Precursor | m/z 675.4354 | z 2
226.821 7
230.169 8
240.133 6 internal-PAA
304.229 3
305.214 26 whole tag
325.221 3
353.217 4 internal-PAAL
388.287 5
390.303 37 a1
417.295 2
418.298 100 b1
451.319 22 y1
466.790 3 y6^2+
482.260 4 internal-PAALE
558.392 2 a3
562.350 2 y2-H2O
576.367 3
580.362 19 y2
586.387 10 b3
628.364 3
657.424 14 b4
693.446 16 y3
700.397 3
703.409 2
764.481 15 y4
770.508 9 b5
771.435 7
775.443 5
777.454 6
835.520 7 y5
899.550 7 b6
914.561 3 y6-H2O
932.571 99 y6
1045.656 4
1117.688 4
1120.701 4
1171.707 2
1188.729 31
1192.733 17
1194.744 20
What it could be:
* [TMTpro]-LPAALEK[TMTpro] | 0.95
Calculated monoisotopic mass: 1348.8575 Da; Precursor error: -1.0 ppm; Protein's organism: Bdellovibrio bacteriovorus; Measured neutral mass: 1348.856 Da; Order taken from the database: none

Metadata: The proteins had been digested by trypsin. Mass spectrometer used: Orbitrap Fusion Lumos.